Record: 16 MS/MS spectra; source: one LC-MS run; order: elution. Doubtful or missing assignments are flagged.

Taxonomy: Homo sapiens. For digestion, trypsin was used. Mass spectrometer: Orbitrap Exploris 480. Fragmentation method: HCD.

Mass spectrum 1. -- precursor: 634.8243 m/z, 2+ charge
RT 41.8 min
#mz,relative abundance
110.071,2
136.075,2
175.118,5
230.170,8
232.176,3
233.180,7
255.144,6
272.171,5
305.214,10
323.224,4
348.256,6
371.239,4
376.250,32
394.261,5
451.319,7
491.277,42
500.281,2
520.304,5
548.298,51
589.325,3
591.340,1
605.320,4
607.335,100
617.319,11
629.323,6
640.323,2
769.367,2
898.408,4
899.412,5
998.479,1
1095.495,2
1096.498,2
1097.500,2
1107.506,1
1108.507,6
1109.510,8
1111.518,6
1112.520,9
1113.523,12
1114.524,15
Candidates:
1) [TMTpro]-YGDEEVPR (prob. 85%)
Peak labels: 136.075 = immonium Y, 175.118 = y1, 255.144 = y2-NH3, 272.171 = y2, 305.214 = intact tag, 371.239 = y3, 500.281 = y4, 629.323 = y5, 640.323 = b3, 769.367 = b4, 898.408 = b5

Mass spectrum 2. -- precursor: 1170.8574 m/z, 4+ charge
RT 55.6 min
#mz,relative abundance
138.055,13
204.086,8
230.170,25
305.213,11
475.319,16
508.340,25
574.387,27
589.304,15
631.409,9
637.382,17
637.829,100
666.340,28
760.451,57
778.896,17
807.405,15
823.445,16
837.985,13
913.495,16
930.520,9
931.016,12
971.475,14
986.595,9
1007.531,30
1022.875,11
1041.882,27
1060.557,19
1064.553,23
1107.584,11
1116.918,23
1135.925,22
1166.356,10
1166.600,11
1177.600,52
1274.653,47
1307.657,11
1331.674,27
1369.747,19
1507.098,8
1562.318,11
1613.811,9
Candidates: unknown

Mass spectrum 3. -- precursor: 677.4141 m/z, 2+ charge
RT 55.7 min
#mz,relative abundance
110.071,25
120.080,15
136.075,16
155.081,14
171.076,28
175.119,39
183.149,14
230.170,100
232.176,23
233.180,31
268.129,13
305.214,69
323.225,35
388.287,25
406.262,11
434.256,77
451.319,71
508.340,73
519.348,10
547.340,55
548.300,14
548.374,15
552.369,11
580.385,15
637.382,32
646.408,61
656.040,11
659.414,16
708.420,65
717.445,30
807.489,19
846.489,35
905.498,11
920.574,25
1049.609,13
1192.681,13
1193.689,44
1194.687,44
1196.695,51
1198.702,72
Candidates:
1) [TMTpro]-ELVAQ[Deamidated]GK[TMTpro] (prob. 99%)
Peak labels: 305.214 = intact tag, 406.262 = a1, 434.256 = b1, 451.319 = y1, 508.340 = y2, 519.348 = a2, 547.340 = b2, 637.382 = y3, 646.408 = b3, 708.420 = y4, 717.445 = b4, 807.489 = y5, 846.489 = b5, 920.574 = y6

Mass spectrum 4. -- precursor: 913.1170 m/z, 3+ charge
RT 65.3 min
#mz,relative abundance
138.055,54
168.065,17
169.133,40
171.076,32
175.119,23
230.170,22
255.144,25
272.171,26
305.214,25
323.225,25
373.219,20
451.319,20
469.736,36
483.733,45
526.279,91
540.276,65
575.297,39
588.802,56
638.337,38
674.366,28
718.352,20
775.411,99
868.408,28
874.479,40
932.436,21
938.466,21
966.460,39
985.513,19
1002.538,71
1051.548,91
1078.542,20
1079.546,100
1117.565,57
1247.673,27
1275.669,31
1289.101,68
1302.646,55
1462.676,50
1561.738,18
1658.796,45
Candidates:
1) [TMTpro]-RQ[Deamidated]EC[Carbamidomethyl]SIPVC[Carbamidomethyl]GQDQVTVAMTPR (prob. 95%)
Peak labels: 175.119 = y1, 255.144 = y2-NH3, 272.171 = y2, 305.214 = intact tag, 373.219 = y3, 483.733 = b5²⁺, 540.276 = b6²⁺, 575.297 = y5, 588.802 = b7²⁺, 638.337 = b8²⁺, 674.366 = y6, 718.352 = b9²⁺, 775.411 = y7, 868.408 = b12²⁺, 874.479 = y8, 932.436 = b13²⁺, 938.466 = a5, 966.460 = b5, 985.513 = y9-NH3, 1002.538 = y9, 1051.548 = a6, 1079.546 = b6, 1117.565 = y10, 1247.673 = a8, 1275.669 = b8, 1302.646 = y12, 1462.676 = y13, 1561.738 = y14, 1658.796 = y15

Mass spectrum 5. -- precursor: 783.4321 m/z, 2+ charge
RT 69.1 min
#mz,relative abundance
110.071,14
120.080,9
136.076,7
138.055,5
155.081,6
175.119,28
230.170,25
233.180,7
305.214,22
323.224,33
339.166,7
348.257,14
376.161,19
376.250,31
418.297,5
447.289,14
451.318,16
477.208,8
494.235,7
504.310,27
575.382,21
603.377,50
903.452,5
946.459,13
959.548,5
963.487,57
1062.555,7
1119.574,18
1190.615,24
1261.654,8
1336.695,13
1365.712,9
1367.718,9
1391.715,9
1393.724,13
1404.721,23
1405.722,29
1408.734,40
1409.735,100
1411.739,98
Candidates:
1) [TMTpro]-AAGVPSATITW[Dioxidation]R (prob. 90%)
Peak labels: 175.119 = y1, 305.214 = intact tag, 348.257 = a1, 376.161 = y2-NH3, 376.250 = b1, 447.289 = b2, 477.208 = y3-NH3, 494.235 = y3, 504.310 = b3, 575.382 = a4, 603.377 = b4, 946.459 = y8-NH3, 959.548 = b8, 963.487 = y8, 1062.555 = y9, 1119.574 = y10, 1190.615 = y11

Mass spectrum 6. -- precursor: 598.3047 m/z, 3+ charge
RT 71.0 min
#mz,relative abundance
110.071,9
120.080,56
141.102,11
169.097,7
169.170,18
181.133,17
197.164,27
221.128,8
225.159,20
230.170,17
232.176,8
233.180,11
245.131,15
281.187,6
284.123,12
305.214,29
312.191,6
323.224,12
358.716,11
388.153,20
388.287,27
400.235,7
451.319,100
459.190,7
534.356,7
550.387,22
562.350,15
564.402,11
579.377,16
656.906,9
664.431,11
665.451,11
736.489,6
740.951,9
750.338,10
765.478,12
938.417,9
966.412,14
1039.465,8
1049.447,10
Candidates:
1) MREWFSETFQK[TMTpro] (prob. 85%)
Peak labels: 120.080 = immonium F, 305.214 = intact tag, 451.319 = y1, 562.350 = y2-NH3, 579.377 = y2, 750.338 = b5, 938.417 = a7, 966.412 = b7, 1049.447 = b8-H2O

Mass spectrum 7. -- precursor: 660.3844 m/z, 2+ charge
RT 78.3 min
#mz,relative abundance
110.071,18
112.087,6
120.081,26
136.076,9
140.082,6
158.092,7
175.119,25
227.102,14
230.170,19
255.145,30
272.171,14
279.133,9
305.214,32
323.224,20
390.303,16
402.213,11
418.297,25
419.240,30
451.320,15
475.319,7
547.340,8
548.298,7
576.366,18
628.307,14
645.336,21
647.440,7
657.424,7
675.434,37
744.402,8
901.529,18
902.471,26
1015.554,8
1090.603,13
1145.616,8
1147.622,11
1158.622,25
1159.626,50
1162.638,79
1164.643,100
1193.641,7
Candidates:
1) [TMTpro]-LGTVPQ[Deamidated]FPR (prob. 98%)
Peak labels: 112.087 = immonium R-NH3, 120.081 = immonium F, 158.092 = y1-NH3, 175.119 = y1, 227.102 = internal PQ[Deamidated], 255.145 = y2-NH3, 272.171 = y2, 305.214 = intact tag, 390.303 = a1, 402.213 = y3-NH3, 418.297 = b1, 419.240 = y3, 475.319 = b2, 576.366 = b3, 628.307 = y5-NH3, 645.336 = y5, 647.440 = a4, 657.424 = b4-H2O, 675.434 = b4, 744.402 = y6, 901.529 = b6, 902.471 = y8

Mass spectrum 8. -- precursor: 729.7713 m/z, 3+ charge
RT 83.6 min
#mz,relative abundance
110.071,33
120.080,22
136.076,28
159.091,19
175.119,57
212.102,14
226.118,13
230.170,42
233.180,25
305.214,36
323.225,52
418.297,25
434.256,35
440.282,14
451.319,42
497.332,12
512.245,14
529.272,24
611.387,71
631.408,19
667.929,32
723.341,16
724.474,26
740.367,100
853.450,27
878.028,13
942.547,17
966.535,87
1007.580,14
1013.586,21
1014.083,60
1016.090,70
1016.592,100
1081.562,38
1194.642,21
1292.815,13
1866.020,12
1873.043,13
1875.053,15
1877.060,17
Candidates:
1) [TMTpro]-E[Methyl]LK[TMTpro]IDIIPNPQER (prob. 30%)
Peak labels: 175.119 = y1, 212.102 = internal PN, 226.118 = internal PQ, 305.214 = intact tag, 497.332 = b3²⁺, 512.245 = y4-NH3, 529.272 = y4, 611.387 = b5²⁺, 667.929 = b6²⁺, 723.341 = y6-NH3, 724.474 = b7²⁺, 740.367 = y6, 853.450 = y7, 966.535 = y8, 1081.562 = y9, 1194.642 = y10

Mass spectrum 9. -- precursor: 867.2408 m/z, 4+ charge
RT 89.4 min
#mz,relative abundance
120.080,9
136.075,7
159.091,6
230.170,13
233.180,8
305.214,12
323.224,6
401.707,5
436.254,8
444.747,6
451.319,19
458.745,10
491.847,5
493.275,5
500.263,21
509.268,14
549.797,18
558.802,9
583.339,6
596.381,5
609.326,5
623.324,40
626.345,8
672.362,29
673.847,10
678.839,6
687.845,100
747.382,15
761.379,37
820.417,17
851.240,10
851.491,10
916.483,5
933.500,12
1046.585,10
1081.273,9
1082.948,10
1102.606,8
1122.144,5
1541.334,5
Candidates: unknown

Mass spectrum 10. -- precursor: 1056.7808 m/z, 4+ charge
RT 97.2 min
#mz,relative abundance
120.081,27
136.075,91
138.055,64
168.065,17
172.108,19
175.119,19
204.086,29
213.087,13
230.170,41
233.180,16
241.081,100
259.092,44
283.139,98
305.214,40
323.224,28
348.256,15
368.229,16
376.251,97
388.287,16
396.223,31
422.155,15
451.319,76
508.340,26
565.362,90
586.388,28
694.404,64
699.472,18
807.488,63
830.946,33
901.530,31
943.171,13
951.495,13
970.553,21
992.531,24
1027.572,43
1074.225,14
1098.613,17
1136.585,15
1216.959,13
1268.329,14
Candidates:
1) [TMTpro]-APILSDSSC[Carbamidomethyl]K[TMTpro]SAYPGQ[Deamidated]ITSN[Deamidated]MFC[Carbamidomethyl]AGYLEGGK[TMTpro] (prob. 70%)
Peak labels: 120.081 = immonium F, 136.075 = immonium Y, 305.214 = intact tag, 348.256 = a1, 376.251 = b1, 451.319 = y1, 508.340 = y2, 565.362 = y3, 586.388 = b3, 694.404 = y4, 699.472 = b4, 807.488 = y5, 901.530 = b6, 970.553 = y6, 1027.572 = y7, 1098.613 = y8, 1136.585 = b16²⁺

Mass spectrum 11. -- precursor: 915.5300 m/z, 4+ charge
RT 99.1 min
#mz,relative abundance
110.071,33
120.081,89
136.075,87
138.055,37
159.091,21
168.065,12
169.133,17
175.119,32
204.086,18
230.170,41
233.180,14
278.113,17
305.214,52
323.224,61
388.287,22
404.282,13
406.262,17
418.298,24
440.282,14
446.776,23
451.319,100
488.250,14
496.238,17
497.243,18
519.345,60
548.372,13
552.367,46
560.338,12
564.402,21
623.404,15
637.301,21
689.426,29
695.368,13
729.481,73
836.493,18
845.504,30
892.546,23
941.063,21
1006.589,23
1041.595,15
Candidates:
1) [TMTpro]-TIPLYNLTGLSVSN[Deamidated]GK[TMTpro]DQLVVFHTK[TMTpro] at M+1 (prob. 80%)
2) [TMTpro]-TIPLYNLTGLSVSNGK[TMTpro]DQ[Deamidated]LVVFHTK[TMTpro] at M+1 (prob. 5%)
Peak labels, taking the likeliest candidate: 110.071 = immonium H, 120.081 = immonium F, 136.075 = immonium Y, 278.113 = internal YN, 305.214 = intact tag, 406.262 = b1, 451.319 = y1, 488.250 = internal PLYN, 519.345 = b2, 552.367 = y2, 689.426 = y3, 729.481 = b4, 836.493 = y4, 892.546 = b5, 1006.589 = b6, 1041.595 = y13²⁺

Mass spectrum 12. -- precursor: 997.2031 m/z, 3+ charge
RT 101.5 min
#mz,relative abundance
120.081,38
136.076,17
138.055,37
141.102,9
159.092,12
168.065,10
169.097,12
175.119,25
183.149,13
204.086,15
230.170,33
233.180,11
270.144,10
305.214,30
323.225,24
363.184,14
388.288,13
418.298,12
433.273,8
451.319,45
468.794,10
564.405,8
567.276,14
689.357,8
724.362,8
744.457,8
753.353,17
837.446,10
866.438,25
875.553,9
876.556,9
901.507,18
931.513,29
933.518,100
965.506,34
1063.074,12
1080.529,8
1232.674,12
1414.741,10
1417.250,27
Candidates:
1) [TMTpro]-QM[Dioxidation]QLENVSVALEFLDRESIK[TMTpro] (prob. 40%)
Peak labels: 120.081 = immonium F, 305.214 = intact tag, 433.273 = b1, 451.319 = y1, 468.794 = y5²⁺, 564.405 = y2, 724.362 = b3, 837.446 = b4, 1080.529 = b6

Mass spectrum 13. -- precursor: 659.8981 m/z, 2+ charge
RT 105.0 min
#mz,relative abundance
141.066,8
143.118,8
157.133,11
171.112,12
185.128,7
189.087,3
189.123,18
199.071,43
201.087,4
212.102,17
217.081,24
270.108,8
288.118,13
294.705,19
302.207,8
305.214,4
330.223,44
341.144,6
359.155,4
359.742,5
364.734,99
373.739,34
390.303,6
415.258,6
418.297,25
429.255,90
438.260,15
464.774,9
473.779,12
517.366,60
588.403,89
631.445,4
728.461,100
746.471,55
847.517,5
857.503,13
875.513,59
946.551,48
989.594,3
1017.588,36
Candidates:
1) [TMTpro]-LVAASQ[Deamidated]AALGL (prob. 99%)
Peak labels: 157.133 = internal AL-CO, 171.112 = y2-H2O, 185.128 = internal AL, 189.087 = internal SQ[Deamidated]-CO, 189.123 = y2, 199.071 = internal SQ[Deamidated]-H2O, 201.087 = internal Q[Deamidated]A, 217.081 = internal SQ[Deamidated], 270.108 = internal ASQ[Deamidated]-H2O, 288.118 = internal ASQ[Deamidated], 302.207 = y3, 305.214 = intact tag, 359.155 = internal AASQ[Deamidated], 390.303 = a1, 418.297 = b1, 517.366 = b2, 588.403 = b3, 728.461 = b5-H2O, 746.471 = b5, 847.517 = a6, 857.503 = b6-H2O, 875.513 = b6, 946.551 = b7, 989.594 = a8, 1017.588 = b8

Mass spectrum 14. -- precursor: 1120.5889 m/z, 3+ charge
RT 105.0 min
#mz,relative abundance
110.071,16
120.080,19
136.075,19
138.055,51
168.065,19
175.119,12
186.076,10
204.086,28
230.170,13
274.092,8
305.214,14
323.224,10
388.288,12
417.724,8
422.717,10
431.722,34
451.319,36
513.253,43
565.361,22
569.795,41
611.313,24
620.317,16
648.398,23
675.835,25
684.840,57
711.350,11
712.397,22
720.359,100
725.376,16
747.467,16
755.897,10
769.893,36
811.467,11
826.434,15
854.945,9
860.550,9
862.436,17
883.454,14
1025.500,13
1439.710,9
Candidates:
1) [TMTpro]-DFGTHYITEAVLGGIYEYTLVM[Oxidation]NK[TMTpro] at M+1 (prob. 99%)
Peak labels: 110.071 = immonium H, 120.080 = immonium F, 136.075 = immonium Y, 305.214 = intact tag, 422.717 = b5-H2O²⁺, 431.722 = b5²⁺, 451.319 = y1, 513.253 = b6²⁺, 565.361 = y2, 569.795 = b7²⁺, 611.313 = b8-H2O²⁺, 620.317 = b8²⁺, 648.398 = y3-CH4SO, 675.835 = b9-H2O²⁺, 684.840 = b9²⁺, 711.350 = b10-H2O²⁺, 712.397 = y3, 720.359 = b10²⁺, 725.376 = b4, 747.467 = y4-CH4SO, 769.893 = b11²⁺, 811.467 = y4, 826.434 = b12²⁺, 854.945 = b13²⁺, 860.550 = y5-CH4SO, 862.436 = b5, 883.454 = b14²⁺, 1025.500 = b6, 1439.710 = b10

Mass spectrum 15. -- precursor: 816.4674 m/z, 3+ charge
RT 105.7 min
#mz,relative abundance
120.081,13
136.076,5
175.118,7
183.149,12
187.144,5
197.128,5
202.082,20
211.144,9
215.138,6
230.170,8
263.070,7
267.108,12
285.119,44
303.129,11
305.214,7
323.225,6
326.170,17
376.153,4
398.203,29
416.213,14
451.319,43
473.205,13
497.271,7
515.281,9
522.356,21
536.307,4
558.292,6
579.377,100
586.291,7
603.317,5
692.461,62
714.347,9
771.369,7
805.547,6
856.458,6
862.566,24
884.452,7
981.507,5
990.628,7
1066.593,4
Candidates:
1) NSTIVFPLPIDM[Oxidation]LQGIIGAK[TMTpro] (prob. 60%)
2) NSTIVFP[Oxidation]LPIDMLQGIIGAK[TMTpro] (prob. 20%)
3) NSTIVFPLP[Oxidation]IDMLQGIIGAK[TMTpro] (prob. 20%)
The peaks do not settle the modification site.
Peak labels, taking the likeliest candidate: 120.081 = immonium F, 183.149 = internal PL-CO, 187.144 = internal TI-CO, 197.128 = internal TI-H2O, 202.082 = b2, 211.144 = internal PL, 215.138 = internal TI, 263.070 = internal DM[Oxidation], 285.119 = b3-H2O, 303.129 = b3, 305.214 = intact tag, 326.170 = internal PID, 376.153 = internal IDM[Oxidation], 398.203 = b4-H2O, 416.213 = b4, 451.319 = y1, 473.205 = internal PIDM[Oxidation], 497.271 = b5-H2O, 515.281 = b5, 522.356 = y2, 536.307 = internal PLPID, 579.377 = y3, 586.291 = internal PIDM[Oxidation]L, 692.461 = y4, 714.347 = internal PIDM[Oxidation]LQ, 805.547 = y5, 862.566 = y6, 990.628 = y7

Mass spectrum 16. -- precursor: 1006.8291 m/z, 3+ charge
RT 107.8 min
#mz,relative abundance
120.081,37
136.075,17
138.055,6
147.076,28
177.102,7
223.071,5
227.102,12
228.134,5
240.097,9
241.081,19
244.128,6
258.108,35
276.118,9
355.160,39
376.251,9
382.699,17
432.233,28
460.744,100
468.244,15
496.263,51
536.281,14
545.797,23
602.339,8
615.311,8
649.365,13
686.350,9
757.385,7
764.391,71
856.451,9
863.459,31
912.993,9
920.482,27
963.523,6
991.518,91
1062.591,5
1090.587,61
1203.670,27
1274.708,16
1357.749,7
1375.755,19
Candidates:
1) [TMTpro]-AC[Carbamidomethyl]LDVGAVIATPEQLFAAYEDGFEQ (prob. 99%)
Peak labels: 120.081 = immonium F, 136.075 = immonium Y, 147.076 = y1, 227.102 = internal PE, 228.134 = internal VGA, 258.108 = y2-H2O, 276.118 = y2, 355.160 = internal PEQ, 376.251 = b1, 468.244 = internal PEQL, 536.281 = b2, 615.311 = internal PEQLF, 649.365 = b3, 686.350 = internal PEQLFA, 764.391 = b4, 863.459 = b5, 920.482 = b6, 963.523 = a7, 991.518 = b7, 1062.591 = a8, 1090.587 = b8, 1203.670 = b9, 1274.708 = b10, 1357.749 = b11-H2O, 1375.755 = b11